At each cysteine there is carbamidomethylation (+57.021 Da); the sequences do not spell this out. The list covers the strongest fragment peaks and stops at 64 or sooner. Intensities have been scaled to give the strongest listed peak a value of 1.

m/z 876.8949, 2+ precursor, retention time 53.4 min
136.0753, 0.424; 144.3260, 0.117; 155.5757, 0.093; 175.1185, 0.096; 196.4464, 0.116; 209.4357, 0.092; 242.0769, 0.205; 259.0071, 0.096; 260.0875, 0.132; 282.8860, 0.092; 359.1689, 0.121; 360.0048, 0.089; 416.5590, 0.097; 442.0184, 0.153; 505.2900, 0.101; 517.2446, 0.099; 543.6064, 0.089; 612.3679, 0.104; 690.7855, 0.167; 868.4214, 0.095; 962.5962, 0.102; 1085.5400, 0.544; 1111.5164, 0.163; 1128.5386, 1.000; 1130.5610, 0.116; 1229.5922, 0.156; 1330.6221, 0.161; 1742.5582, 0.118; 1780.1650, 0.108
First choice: DSGYTTPYNSTR(+0.98)YAR (confidence 90%)
Calculated monoisotopic mass: 1751.7751 Da; Matched intensity: 48%; Taxon: Sparus aurata; Precursor neutral mass: 1751.775 Da
Fragment annotation:
136.0753, 0.424 (immonium Y); 144.3260, 0.117 (unknown); 155.5757, 0.093 (unknown); 175.1185, 0.096 (y1); 196.4464, 0.116 (unknown); 209.4357, 0.092 (unknown); 242.0769, 0.205 (b3-H2O); 259.0071, 0.096 (unknown); 260.0875, 0.132 (b3); 282.8860, 0.092 (unknown); 359.1689, 0.121 (unknown); 360.0048, 0.089 (unknown); 416.5590, 0.097 (unknown); 442.0184, 0.153 (unknown); 505.2900, 0.101 (unknown); 517.2446, 0.099 (unknown); 543.6064, 0.089 (unknown); 612.3679, 0.104 (unknown); 690.7855, 0.167 (unknown); 868.4214, 0.095 (y7); 962.5962, 0.102 (unknown); 1085.5400, 0.544 (unknown); 1111.5164, 0.163 (y9-NH3); 1128.5386, 1.000 (y9); 1130.5610, 0.116 (unknown); 1229.5922, 0.156 (y10); 1330.6221, 0.161 (y11); 1742.5582, 0.118 (unknown); 1780.1650, 0.108 (unknown)

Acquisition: The sample was taken from Sparus aurata. The sample: material: skin mucus; treatment: hypoxia. Proteins were cut into peptides with trypsin. Analysis was carried out on Q Exactive.